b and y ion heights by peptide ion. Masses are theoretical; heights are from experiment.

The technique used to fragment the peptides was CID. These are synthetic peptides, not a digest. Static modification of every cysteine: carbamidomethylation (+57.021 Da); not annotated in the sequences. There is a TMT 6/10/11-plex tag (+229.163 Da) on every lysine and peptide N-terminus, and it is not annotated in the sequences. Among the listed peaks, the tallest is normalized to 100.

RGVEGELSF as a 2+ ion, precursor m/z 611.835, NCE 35
253.118 → 8 "y(2)"
336.206 → 19 "b(4)^2+"
364.716 → 4 "b(5)^2+"
366.202 → 1 "y(3)"
386.271 → 5 "b(1)"
429.238 → 47 "b(6)^2+"
443.293 → 1 "b(2)"
485.780 → 43 "b(7)^2+"
495.245 → 5 "y(4)"
529.296 → 100 "b(8)^2+"
542.361 → 6 "b(3)"
552.266 → 7 "y(5)"
671.404 → 9 "b(4)"
681.309 → 1 "y(6)"
728.425 → 4 "b(5)"
780.377 → 1 "y(7)"
837.399 → 2 "y(8)"
857.468 → 14 "b(6)"
970.552 → 15 "b(7)"
1057.584 → 3 "b(8)"

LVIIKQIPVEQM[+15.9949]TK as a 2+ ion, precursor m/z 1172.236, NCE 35
343.254 → 2 "b(1)"
376.276 → 5 "y(1)"
442.323 → 8 "b(2)"
477.323 → 3 "y(2)"
555.407 → 13 "b(3)"
624.359 → 2 "y(3)"
668.491 → 11 "b(4)"
752.417 → 10 "y(4)"
838.495 → 4 "y(10)^2+"
881.460 → 7 "y(5)"
895.036 → 2 "y(11)^2+"
951.579 → 10 "y(12)^2+"
980.528 → 1 "y(6)"
984.602 → 2 "b(13)^2+"
1001.113 → 9 "y(13)^2+"
1025.749 → 23 "b(5)"
1077.581 → 77 "y(7)"
1153.807 → 43 "b(6)"
1190.665 → 15 "y(8)"
1266.891 → 100 "b(7)"
1318.724 → 8 "y(9)"
1463.013 → 10 "b(9)"
1592.055 → 15 "b(10)"
1675.982 → 15 "y(10)"
1720.114 → 8 "b(11)"
1789.066 → 10 "y(11)"
1867.149 → 3 "b(12)"
1902.150 → 6 "y(12)"
1968.197 → 3 "b(13)"

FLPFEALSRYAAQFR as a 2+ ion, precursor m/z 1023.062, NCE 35
322.187 → 2 "y(2)"
377.239 → 80 "b(1)"
450.246 → 4 "y(3)"
456.246 → 7 "y(7)^2+"
490.323 → 100 "b(2)"
499.762 → 4 "y(8)^2+"
521.283 → 20 "y(4)"
556.304 → 4 "y(9)^2+"
587.375 → 7 "b(3)"
591.823 → 13 "y(10)^2+"
592.320 → 18 "y(5)"
645.874 → 7 "b(9)^2+"
656.344 → 4 "y(11)^2+"
727.406 → 4 "b(10)^2+"
729.878 → 9 "y(12)^2+"
734.444 → 20 "b(4)"
755.383 → 36 "y(6)"
762.924 → 18 "b(11)^2+"
778.404 → 27 "y(13)^2+"
798.443 → 13 "b(12)^2+"
834.946 → 24 "y(14)^2+"
862.472 → 53 "b(13)^2+"
863.486 → 71 "b(5)"
911.485 → 9 "y(7)"
934.524 → 33 "b(6)"
936.006 → 53 "b(14)^2+"
998.517 → 18 "y(8)"
1047.608 → 16 "b(7)"
1111.601 → 7 "y(9)"
1134.640 → 9 "b(8)"
1182.638 → 44 "y(10)"
1290.741 → 13 "b(9)"
1311.680 → 7 "y(11)"
1453.804 → 7 "b(10)"
1458.749 → 4 "y(12)"
1524.841 → 4 "b(11)"
1555.802 → 20 "y(13)"
1595.878 → 7 "b(12)"
1668.886 → 9 "y(14)"
1723.937 → 7 "b(13)"
1871.005 → 27 "b(14)"

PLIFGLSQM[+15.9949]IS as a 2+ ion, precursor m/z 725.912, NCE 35
366.169 → 11 "y(3)"
440.307 → 26 "b(2)"
494.228 → 5 "y(4)"
553.391 → 63 "b(3)"
581.260 → 42 "y(5)"
694.344 → 21 "y(6)"
700.460 → 37 "b(4)"
751.365 → 16 "y(7)"
757.481 → 5 "b(5)"
870.565 → 100 "b(6)"
898.434 → 42 "y(8)"
957.597 → 21 "b(7)"
1011.518 → 16 "y(9)"
1085.656 → 21 "b(8)"
1232.691 → 21 "b(9)"

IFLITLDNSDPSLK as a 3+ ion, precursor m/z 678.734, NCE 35
337.226 → 100 "y(4)^2+"
343.254 → 38 "b(1)"
376.276 → 83 "y(1)"
394.739 → 12 "y(5)^2+"
438.255 → 5 "y(6)^2+"
489.360 → 30 "y(2)"
490.323 → 15 "b(2)"
495.277 → 8 "y(7)^2+"
552.790 → 8 "y(8)^2+"
576.392 → 25 "y(3)"
603.407 → 20 "b(3)"
609.332 → 5 "y(9)^2+"
659.856 → 27 "y(10)^2+"
716.491 → 80 "b(4)"
772.940 → 2 "y(12)^2+"
788.472 → 43 "y(5)"
817.539 → 30 "b(5)"
875.504 → 15 "y(6)"
930.623 → 85 "b(6)"
989.547 → 5 "y(7)"
1045.650 → 18 "b(7)"
1104.573 → 5 "y(8)"
1159.692 → 8 "b(8)"
1246.724 → 5 "b(9)"
1361.751 → 35 "b(10)"

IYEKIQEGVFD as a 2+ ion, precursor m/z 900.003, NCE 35
281.113 → 1 "y(2)"
343.254 → 27 "b(1)"
380.182 → 2 "y(3)"
506.318 → 4 "b(2)"
553.355 → 11 "b(5)^2+"
566.246 → 1 "y(5)"
582.827 → 2 "y(8)^2+"
617.384 → 30 "b(6)^2+"
635.360 → 10 "b(3)"
647.348 → 2 "y(9)^2+"
681.905 → 70 "b(7)^2+"
694.304 → 3 "y(6)"
710.416 → 95 "b(8)^2+"
728.880 → 4 "y(10)^2+"
759.950 → 100 "b(9)^2+"
807.388 → 5 "y(7)"
833.484 → 86 "b(10)^2+"
992.618 → 10 "b(4)"
1105.702 → 14 "b(5)"
1164.646 → 10 "y(8)"
1233.761 → 7 "b(6)"
1293.689 → 3 "y(9)"
1362.803 → 4 "b(7)"
1419.825 → 1 "b(8)"
1456.752 → 10 "y(10)"
1518.893 → 2 "b(9)"

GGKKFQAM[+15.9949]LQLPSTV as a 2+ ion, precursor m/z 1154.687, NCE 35
403.219 → 4 "y(4)"
516.303 → 4 "y(5)"
701.471 → 1 "b(3)"
702.950 → 10 "b(7)^2+"
776.468 → 9 "b(8)^2+"
833.010 → 11 "b(9)^2+"
897.039 → 100 "b(10)^2+"
953.581 → 100 "b(11)^2+"
1002.108 → 2 "b(12)^2+"
1045.624 → 10 "b(13)^2+"
1058.729 → 7 "b(4)"
1096.147 → 7 "b(14)^2+"
1205.797 → 5 "b(5)"
1333.856 → 6 "b(6)"
1404.893 → 6 "b(7)"
1551.928 → 2 "b(8)"
1665.012 → 2 "b(9)"
1793.071 → 4 "b(10)"
1906.155 → 4 "b(11)"